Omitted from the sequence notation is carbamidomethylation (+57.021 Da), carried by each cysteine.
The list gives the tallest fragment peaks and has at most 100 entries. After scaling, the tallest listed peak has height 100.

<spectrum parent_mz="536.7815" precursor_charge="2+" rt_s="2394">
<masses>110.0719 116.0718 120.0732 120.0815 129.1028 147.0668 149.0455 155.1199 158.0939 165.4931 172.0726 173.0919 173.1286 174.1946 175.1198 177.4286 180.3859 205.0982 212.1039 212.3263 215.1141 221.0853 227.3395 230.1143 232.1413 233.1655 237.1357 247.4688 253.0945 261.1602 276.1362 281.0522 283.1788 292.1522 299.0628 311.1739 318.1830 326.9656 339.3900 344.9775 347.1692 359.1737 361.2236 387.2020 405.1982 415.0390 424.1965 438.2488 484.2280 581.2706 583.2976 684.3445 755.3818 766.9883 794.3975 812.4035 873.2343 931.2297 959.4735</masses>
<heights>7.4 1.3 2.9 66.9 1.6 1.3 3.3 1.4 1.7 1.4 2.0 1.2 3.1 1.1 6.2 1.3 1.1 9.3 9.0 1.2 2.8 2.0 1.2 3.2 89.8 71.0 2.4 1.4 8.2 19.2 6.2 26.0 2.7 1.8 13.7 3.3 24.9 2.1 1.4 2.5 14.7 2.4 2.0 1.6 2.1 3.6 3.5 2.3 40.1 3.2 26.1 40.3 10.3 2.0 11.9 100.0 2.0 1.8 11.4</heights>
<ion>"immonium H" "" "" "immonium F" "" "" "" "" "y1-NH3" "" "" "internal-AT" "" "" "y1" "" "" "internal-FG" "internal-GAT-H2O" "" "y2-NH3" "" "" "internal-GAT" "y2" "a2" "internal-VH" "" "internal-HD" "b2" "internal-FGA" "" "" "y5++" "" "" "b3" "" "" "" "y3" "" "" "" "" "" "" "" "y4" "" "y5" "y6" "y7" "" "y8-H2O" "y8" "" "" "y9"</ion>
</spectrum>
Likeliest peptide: LFGATVHDGR (almost certain)
PTMs: none; Formula: C47H73N15O14; Mass error: +2.1 ppm; Explained intensity: 85%

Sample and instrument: Species sampled: Homo sapiens. Dissociation method: HCD.